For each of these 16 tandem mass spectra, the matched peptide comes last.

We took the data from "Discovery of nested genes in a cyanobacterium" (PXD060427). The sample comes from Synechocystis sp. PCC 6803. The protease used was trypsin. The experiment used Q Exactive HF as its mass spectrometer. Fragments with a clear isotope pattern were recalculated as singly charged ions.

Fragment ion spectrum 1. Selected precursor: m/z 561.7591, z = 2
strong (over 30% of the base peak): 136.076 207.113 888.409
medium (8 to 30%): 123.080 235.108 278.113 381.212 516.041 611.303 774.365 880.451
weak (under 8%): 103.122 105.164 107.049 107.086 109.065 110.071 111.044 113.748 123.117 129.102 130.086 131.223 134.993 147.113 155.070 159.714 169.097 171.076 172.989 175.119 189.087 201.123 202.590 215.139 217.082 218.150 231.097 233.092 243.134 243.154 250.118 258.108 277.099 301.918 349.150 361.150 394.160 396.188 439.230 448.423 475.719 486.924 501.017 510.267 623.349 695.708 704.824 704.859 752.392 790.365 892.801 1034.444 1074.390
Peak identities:
147.113  y1 +K
218.150  y2 +A
381.212  y3 +Y
611.303  y5 +TE
774.365  y6 +Y
888.409  y7 +N
235.108  b2 +AY
349.150  b3 +N
129.102  y1-H2O
130.086  y1-NH3
201.123  y2-NH3
1034.444  y8-NH3
207.113  a2
231.097  internal TE
250.118  internal YN-CO
278.113  internal YN
394.160  internal YTE
136.076  imm Y
Peptide matches:
1. AYNYTEYAK - 99%
Molecular formula: C52H71N11O17
Precursor error: +0.6 ppm
Bonds covered: 6 of 8
Order not fixed by the main ion series: A1-Y2, T5-E6

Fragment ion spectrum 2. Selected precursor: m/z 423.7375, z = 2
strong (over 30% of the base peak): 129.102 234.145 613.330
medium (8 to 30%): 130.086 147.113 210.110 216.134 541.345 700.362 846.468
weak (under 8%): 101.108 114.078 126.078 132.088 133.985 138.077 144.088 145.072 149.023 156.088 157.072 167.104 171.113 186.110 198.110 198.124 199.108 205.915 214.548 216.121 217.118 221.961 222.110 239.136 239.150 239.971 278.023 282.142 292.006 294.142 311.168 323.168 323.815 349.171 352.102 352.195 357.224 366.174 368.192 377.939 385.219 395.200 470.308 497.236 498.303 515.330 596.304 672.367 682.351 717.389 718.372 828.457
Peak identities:
147.113  y1 +K
234.145  y2 +S
349.171  y3 +D
385.219  b3 +VRE
498.303  b4 +I
613.330  b5 +D
700.362  b6 +S
129.102  y1-H2O
130.086  y1-NH3
216.134  y2-H2O
217.118  y2-NH3
239.150  b2-NH3
368.192  b3-NH3
596.304  b5-NH3
682.351  b6-H2O
357.224  a3
470.308  a4
672.367  a6
846.468  parent
101.108  imm K
Peptide matches:
1. VREIDSK - 95%
Molecular formula: C35H63N11O13
Precursor error: -0.3 ppm
Bonds covered: 4 of 6
Order not fixed by the main ion series: V1-E3

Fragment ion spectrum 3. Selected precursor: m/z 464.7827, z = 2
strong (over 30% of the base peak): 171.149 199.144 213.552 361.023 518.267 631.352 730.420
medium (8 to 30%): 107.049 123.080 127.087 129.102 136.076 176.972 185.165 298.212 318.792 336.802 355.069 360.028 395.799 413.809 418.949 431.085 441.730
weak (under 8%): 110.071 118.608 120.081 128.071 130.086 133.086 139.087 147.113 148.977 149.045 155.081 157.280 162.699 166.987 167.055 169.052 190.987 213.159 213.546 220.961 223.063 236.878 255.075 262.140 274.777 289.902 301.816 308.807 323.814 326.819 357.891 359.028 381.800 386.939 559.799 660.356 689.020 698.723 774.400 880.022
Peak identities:
518.267  y5
631.352  y6 +L
730.420  y7 +V
199.144  b2 +VV
298.212  b3 +V
171.149  a2
Peptide matches:
1. VVVLGQTGR - 85%
2. none of these - 15%
Molecular formula: C40H73N13O12
Precursor error: +0.7 ppm
Bonds covered: 3 of 8
Order not fixed by the main ion series: G5-R9

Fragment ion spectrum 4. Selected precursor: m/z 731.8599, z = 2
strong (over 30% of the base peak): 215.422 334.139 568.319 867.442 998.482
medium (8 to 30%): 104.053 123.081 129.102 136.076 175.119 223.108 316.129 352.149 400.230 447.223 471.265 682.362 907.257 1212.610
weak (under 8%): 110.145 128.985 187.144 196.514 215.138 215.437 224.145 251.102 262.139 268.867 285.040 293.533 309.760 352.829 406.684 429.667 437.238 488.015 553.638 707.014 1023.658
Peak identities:
175.119  y1 +R
400.230  y3 +PQ
471.265  y4 +A
568.319  y5 +P
682.362  y6 +N
867.442  y8 +GQ
998.482  y9 +M
1212.610  y11 +TI
251.102  b2 +YS
352.149  b3 +T
334.139  b3-H2O
447.223  b4-H2O
223.108  a2
187.144  internal TI-CO
215.138  internal TI
104.053  imm M
136.076  imm Y
Peptide matches:
1. YSTIMGQNPAPQR - 99%
Molecular formula: C62H99N19O20S
Precursor error: +1.2 ppm
Bonds covered: 9 of 12
Order not fixed by the main ion series: Y1-S2, G6-Q7, P11-Q12

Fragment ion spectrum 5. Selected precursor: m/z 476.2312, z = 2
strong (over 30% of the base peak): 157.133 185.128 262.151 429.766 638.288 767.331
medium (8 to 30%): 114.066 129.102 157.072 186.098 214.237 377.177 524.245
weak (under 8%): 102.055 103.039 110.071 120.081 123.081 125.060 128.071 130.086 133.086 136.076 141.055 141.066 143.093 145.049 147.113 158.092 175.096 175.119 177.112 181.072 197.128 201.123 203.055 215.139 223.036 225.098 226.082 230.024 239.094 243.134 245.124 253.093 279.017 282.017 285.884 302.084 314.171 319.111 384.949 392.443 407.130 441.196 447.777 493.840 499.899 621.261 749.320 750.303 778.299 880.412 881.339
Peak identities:
175.119  y1 +R
262.151  y2 +S
377.177  y3 +D
524.245  y4 +F
638.288  y5 +N
767.331  y6 +E
880.412  y7 +L
185.128  b2 +AL
314.171  b3 +E
158.092  y1-NH3
245.124  y2-NH3
621.261  y5-NH3
749.320  y6-H2O
750.303  y6-NH3
157.133  a2
215.139  internal LE-CO
243.134  internal LE
102.055  imm E
120.081  imm F
Peptide matches:
1. ALENFDSR - 99%
Molecular formula: C40H62N12O15
Precursor error: +2.2 ppm
Bonds covered: 7 of 7
Order not fixed by the main ion series: none

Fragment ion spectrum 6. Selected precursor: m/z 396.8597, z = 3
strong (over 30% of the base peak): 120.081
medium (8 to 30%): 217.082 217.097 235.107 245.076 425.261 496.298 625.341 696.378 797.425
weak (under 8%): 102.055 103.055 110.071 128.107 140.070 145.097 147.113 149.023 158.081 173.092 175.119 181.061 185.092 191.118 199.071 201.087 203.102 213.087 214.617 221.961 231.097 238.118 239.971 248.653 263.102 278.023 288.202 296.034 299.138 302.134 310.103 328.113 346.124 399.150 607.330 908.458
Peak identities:
175.119  y1 +R
288.202  y2 +I
425.261  y3 +H
496.298  y4 +A
248.653  y4(2+)
625.341  y5 +E
696.378  y6 +A
797.425  y7 +T
263.102  b2 +FD
607.330  y5-H2O
908.458  y8-H2O
235.107  a2
145.097  internal TA-CO
173.092  internal TA
201.087  internal AE
203.102  internal ET-CO
213.087  internal ET-H2O
217.082  internal DE-CO
231.097  internal ET
245.076  internal DE
302.134  internal ETA
328.113  internal DET-H2O
346.124  internal DET
102.055  imm E
110.071  imm H
120.081  imm F
Peptide matches:
1. FDETAEAHIR - 99%
Molecular formula: C51H77N15O18
Precursor error: +0.1 ppm
Bonds covered: 8 of 9
Order not fixed by the main ion series: F1-D2

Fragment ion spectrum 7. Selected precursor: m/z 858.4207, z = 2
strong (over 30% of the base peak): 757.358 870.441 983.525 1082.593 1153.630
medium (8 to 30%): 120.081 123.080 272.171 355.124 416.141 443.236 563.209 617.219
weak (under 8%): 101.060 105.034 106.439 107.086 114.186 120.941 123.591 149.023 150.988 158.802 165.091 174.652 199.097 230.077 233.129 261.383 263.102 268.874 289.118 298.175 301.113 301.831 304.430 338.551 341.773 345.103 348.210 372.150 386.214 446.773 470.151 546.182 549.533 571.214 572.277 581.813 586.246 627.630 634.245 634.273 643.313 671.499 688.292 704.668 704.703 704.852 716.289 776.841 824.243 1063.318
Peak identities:
272.171  y2 +PR
386.214  y3 +N
443.236  y4 +G
572.277  y5 +E
643.313  y6 +A
757.358  y7 +N
870.441  y8 +I
983.525  y9 +I
1082.593  y10 +V
1153.630  y11 +A
263.102  b2 +FD
563.209  b5 +DNA
634.245  b6 +A
546.182  b5-NH3
617.219  b6-NH3
716.289  b7-NH3
230.077  internal DN
301.113  internal DNA
345.103  internal DDN
372.150  internal DNAA
416.141  internal DDNA
120.081  imm F
Peptide matches:
1. FDDNAAVIINAEGNPR - 99%
Molecular formula: C73H114N22O26
Precursor error: -0.4 ppm
Bonds covered: 11 of 15
Order not fixed by the main ion series: F1-D2, D3-A5, P15-R16

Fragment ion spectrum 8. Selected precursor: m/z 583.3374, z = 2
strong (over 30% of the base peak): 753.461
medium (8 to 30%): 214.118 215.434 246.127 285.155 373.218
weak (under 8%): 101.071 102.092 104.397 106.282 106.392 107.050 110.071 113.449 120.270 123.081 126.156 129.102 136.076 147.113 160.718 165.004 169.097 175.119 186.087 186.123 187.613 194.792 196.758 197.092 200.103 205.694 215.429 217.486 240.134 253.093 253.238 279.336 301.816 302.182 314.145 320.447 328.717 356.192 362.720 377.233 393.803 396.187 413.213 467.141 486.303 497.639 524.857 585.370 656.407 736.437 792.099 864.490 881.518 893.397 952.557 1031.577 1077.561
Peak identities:
175.119  y1 +R
373.218  y3 +PT
486.303  y4 +L
585.370  y5 +V
656.407  y6 +A
753.461  y7 +P
377.233  y7(2+)
881.518  y8 +Q
952.557  y9 +A
214.118  b2 +VN
285.155  b3 +A
413.213  b4 +Q
356.192  y3-NH3
736.437  y7-NH3
864.490  y8-NH3
197.092  b2-NH3
396.187  b4-NH3
186.123  a2
169.097  internal PA
186.087  internal NA
200.103  internal AQ
314.145  internal NAQ
101.071  imm Q
Peptide matches:
1. VNAQPAVLPTR - 99%
Molecular formula: C51H88N16O15
Precursor error: -1.1 ppm
Bonds covered: 8 of 10
Order not fixed by the main ion series: V1-N2, P9-T10

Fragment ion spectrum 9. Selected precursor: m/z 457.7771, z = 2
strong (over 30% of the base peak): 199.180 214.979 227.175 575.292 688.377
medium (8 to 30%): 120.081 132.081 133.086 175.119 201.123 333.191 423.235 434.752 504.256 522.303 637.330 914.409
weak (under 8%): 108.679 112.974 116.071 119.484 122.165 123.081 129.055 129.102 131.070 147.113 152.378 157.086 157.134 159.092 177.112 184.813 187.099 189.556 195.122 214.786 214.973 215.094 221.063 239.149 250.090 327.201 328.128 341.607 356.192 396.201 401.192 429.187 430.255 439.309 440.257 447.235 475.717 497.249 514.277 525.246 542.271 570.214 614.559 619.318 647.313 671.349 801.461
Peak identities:
147.113  y1 +K
333.191  y2 +W
447.235  y3 +N
504.256  y4 +G
575.292  y5 +A
688.377  y6 +I
801.461  y7 +I
227.175  b2 +II
129.102  y1-H2O
671.349  y6-NH3
199.180  a2
356.192  internal IAGN
429.187  internal AGNW
159.092  imm W
Peptide matches:
1. IIIAGNWK - 99%
Molecular formula: C44H71N11O10
Precursor error: +1.2 ppm
Bonds covered: 7 of 7
Order not fixed by the main ion series: none

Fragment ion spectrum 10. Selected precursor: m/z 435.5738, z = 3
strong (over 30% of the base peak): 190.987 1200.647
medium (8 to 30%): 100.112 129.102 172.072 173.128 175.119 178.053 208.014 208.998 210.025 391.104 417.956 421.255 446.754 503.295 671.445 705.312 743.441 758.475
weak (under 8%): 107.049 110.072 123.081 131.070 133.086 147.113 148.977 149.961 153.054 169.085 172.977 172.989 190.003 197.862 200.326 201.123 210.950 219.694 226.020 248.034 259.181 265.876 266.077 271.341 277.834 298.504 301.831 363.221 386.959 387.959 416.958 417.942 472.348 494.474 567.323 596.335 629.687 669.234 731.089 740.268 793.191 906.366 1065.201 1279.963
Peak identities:
175.119  y1 +R
421.255  y3 +FV
446.754  y7(2+)
503.295  y8(2+) +I
567.323  y9(2+) +Q
172.072  b2 +NG
Peptide matches:
1. NGQITVRDFVR - 90%
Molecular formula: C56H93N19O17
Precursor error: -0.1 ppm
Bonds covered: 5 of 10
Order not fixed by the main ion series: N1-G2, T5-D8, F9-V10

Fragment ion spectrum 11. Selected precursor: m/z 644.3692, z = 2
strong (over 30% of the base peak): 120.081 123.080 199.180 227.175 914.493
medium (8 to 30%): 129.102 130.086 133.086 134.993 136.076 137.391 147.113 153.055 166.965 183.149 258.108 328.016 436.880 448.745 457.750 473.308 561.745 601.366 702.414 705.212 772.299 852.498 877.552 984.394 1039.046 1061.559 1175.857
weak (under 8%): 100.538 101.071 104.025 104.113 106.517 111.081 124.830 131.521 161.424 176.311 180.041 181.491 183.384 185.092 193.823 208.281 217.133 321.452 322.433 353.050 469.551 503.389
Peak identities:
147.113  y1 +K
473.308  y5
601.366  y7 +GA
702.414  y8 +T
914.493  y10 +PD
457.750  y10(2+)
1061.559  y11 +F
227.175  b2 +II
129.102  y1-H2O
130.086  y1-NH3
448.745  y10-H2O(2+)
199.180  a2
120.081  imm F
Peptide matches:
1. IIFPDTGAAALAK - 99%
Molecular formula: C60H98N14O17
Precursor error: +0.3 ppm
Bonds covered: 6 of 12
Order not fixed by the main ion series: P4-D5, G7-A8, A9-A12

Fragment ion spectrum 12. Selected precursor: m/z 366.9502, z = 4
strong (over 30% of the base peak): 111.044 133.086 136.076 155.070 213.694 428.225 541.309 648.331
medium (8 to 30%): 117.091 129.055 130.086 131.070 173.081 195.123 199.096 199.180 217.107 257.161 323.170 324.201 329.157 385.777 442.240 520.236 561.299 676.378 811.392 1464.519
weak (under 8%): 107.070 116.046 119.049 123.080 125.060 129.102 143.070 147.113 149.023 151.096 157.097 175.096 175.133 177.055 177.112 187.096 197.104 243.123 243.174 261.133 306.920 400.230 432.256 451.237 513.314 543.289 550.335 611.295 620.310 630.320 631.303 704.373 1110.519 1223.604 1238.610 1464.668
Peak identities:
147.113  y1 +K
432.256  y3 +RE
561.299  y4 +E
648.331  y5 +S
811.392  y6 +Y
1238.610  y10
451.237  y11(3+) +L
129.102  y1-H2O
130.086  y1-NH3
543.289  y4-H2O
630.320  y5-H2O
631.303  y5-NH3
611.295  y10-NH3(2+)
400.230  b7-H2O(2+)
199.180  a2
329.157  internal GRD
428.225  internal GRDV
442.240  internal LGRD
136.076  imm Y
Peptide matches:
1. ILGRDVYSEREK - 99%
Molecular formula: C63H105N19O21
Precursor error: -1.1 ppm
Bonds covered: 7 of 11
Order not fixed by the main ion series: G3-V6, R10-E11

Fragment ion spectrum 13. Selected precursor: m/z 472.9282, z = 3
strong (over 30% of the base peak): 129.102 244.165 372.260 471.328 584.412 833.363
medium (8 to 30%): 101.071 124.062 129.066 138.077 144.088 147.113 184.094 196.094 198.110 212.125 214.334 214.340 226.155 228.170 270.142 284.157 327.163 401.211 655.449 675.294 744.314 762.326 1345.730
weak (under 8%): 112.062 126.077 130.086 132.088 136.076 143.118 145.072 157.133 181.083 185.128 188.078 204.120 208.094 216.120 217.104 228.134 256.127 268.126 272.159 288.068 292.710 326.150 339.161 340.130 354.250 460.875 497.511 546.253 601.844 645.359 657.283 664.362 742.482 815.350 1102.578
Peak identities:
147.113  y1 +K
244.165  y2 +P
372.260  y3 +K
471.328  y4 +V
584.412  y5 +L
292.710  y5(2+)
655.449  y6 +A
742.482  y7 +S
1345.730  y13
129.066  b2 +AG
546.253  b6
675.294  b7 +E
762.326  b8 +S
833.363  b9 +A
129.102  y1-H2O
130.086  y1-NH3
226.155  y2-H2O
354.250  y3-H2O
664.362  y13-H2O(2+)
657.283  b7-H2O
744.314  b8-H2O
815.350  b9-H2O
101.071  a2
157.133  internal AL-CO
185.128  internal AL
228.170  internal VK
272.159  internal SAL
Peptide matches:
1. AGSSKDESALVKPK - 99%
Molecular formula: C60H105N17O22
Precursor error: +0.5 ppm
Bonds covered: 10 of 13
Order not fixed by the main ion series: S3-D6

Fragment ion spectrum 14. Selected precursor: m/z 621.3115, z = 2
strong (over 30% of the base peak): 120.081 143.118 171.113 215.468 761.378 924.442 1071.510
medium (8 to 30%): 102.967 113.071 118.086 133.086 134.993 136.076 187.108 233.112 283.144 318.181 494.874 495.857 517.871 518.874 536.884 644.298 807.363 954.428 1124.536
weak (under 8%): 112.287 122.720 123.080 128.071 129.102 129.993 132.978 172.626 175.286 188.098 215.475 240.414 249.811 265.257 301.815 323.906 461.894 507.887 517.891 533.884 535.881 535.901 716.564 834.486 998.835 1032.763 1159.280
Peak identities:
118.086  y1 +V
233.112  y2 +D
761.378  y7
924.442  y8 +Y
1071.510  y9 +F
171.113  b2 +GI
318.181  b3 +F
1124.536  b10
143.118  a2
120.081  imm F
136.076  imm Y
Peptide matches:
1. GIFYGRVDTDV - 99%
Molecular formula: C56H84N14O18
Precursor error: -0.3 ppm
Bonds covered: 5 of 10
Order not fixed by the main ion series: G1-I2, G5-T9

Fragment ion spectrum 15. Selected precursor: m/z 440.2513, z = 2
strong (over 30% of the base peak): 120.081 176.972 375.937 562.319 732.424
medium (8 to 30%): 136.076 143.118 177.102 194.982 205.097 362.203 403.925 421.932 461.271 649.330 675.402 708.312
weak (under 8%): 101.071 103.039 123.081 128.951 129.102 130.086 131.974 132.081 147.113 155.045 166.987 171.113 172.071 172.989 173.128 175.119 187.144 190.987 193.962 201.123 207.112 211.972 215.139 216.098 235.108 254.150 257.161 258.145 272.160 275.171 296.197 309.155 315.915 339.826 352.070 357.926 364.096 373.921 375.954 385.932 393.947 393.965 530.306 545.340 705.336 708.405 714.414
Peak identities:
147.113  y1 +K
275.171  y2 +Q
362.203  y3 +S
461.271  y4 +V
562.319  y5 +T
675.402  y6 +I
732.424  y7 +G
205.097  b2 +FG
129.102  y1-H2O
130.086  y1-NH3
257.161  y2-H2O
258.145  y2-NH3
714.414  y7-H2O
177.102  a2
143.118  internal GI-CO
171.113  internal GI
173.128  internal TV-CO
187.144  internal IT-CO
201.123  internal TV
215.139  internal IT
216.098  internal SQ
254.150  internal GIT-H2O
272.160  internal GIT
101.071  imm Q
120.081  imm F
Peptide matches:
1. FGITVSQK - 99%
Molecular formula: C40H66N10O12
Precursor error: +2.1 ppm
Bonds covered: 7 of 7
Order not fixed by the main ion series: none

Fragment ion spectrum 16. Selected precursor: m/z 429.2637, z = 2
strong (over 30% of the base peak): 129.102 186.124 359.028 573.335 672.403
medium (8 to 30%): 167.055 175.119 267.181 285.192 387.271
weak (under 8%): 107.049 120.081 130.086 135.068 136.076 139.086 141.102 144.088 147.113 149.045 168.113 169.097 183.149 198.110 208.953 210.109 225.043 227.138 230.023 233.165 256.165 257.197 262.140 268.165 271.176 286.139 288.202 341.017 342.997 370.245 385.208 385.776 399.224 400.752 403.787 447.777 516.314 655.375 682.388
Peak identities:
175.119  y1 +R
288.202  y2 +L
387.271  y3 +V
516.314  y4 +E
573.335  y5 +G
672.403  y6 +V
400.752  y7(2+) +K
186.124  b2 +GK
285.192  b3 +V
271.176  y2-NH3
370.245  y3-NH3
655.375  y6-NH3
168.113  b2-H2O
169.097  b2-NH3
267.181  b3-H2O
268.165  b3-NH3
257.197  a3
286.139  internal VGE
385.208  internal VGEV
399.224  internal GEVL
Peptide matches:
1. GKVGEVLR - 99%
Molecular formula: C37H68N12O11
Precursor error: -0.2 ppm
Bonds covered: 7 of 7
Order not fixed by the main ion series: none